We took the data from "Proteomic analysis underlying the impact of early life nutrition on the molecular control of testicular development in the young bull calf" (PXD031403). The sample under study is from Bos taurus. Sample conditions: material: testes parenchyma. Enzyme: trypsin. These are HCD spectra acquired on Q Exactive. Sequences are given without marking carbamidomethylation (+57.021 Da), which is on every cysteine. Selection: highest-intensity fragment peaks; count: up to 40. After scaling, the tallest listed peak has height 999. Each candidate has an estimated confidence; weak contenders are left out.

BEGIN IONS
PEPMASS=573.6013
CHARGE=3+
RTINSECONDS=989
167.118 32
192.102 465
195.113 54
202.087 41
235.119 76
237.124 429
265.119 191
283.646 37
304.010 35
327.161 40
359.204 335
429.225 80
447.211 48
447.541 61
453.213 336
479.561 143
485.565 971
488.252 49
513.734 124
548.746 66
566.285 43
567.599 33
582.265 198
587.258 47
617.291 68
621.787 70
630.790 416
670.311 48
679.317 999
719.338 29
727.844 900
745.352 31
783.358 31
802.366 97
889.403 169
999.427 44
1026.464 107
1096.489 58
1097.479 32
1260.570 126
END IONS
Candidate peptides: {"YTPPPHHSGQEEPRS": "99%"}
Elemental formula: C74H107N23O25 | Intensity explained: 84% | Bond coverage: 11 of 14 | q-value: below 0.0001 | Precursor neutral mass: 1717.782 Da | Residues the ladder does not order: Y1-T2, P13-S15
Fragment ions: {"y12^2": 679.317, "y13^3": 485.565, "y13^2": 727.844, "a2": 237.124, "y11^2": 630.790, "y12^3": 453.213, "y3": 359.204, "y10^2": 582.265, "b2": 265.119, "y8": 889.403, "y11": 1260.570, "y9^2": 513.734, "y9": 1026.464, "y7": 802.366, "internal-PPPH": 429.225, "internal-PH": 235.119, "y11-H2O^2": 621.787, "y5": 617.291, "internal-PP": 195.113, "y4": 488.252, "y12-H2O^2": 670.311, "internal-PPPHH": 566.285, "precursor-H2O^3": 567.599, "internal-PP-CO": 167.118, "y6": 745.352}